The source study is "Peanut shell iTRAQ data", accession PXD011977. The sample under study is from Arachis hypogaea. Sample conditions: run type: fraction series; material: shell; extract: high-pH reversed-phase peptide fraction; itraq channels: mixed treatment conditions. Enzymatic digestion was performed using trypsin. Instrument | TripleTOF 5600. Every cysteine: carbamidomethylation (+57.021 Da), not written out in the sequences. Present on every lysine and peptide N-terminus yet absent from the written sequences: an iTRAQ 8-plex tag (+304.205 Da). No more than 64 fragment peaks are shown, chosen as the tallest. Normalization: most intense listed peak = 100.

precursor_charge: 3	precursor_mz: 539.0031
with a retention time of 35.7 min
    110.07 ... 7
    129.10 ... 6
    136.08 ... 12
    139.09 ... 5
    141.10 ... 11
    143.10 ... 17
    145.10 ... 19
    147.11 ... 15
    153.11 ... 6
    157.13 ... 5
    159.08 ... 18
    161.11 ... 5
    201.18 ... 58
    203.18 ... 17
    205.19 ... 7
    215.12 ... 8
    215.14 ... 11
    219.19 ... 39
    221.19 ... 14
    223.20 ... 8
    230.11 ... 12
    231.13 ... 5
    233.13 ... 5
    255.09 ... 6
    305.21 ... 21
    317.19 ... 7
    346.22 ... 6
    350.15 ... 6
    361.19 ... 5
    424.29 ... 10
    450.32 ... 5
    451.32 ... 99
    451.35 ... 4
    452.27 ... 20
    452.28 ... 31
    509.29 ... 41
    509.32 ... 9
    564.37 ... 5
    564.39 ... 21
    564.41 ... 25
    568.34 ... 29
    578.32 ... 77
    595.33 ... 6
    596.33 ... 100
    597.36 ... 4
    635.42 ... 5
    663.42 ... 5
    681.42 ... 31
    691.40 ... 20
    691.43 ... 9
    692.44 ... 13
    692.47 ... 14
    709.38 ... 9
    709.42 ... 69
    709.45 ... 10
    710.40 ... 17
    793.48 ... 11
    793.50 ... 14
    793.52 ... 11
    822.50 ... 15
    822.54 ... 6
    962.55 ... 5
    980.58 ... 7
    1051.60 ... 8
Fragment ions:
int TG	159.08
int IT	215.14
int TGA	230.11
a1	424.29
y1	451.32
b1	452.28
b2	509.29
y2	564.39
a3	568.34
b3-18	578.32
b3	596.33
a4	681.42
b4-18	691.40
y4	692.47
b4	709.42
y5	793.50
b5	822.50
b7-18	962.55
b7	980.58
b8	1051.60
Best hit: FGSIITGALK, probability 0.99
Modified residues: only the fixed ones | Precursor mass error: -5.6 ppm | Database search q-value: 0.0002 | Protein match: Protoporphyrinogen oxidase (Ahy_B06g084835, A0A444YSV7) | Observed mass: 1613.987 Da | Stretches of unproven order: none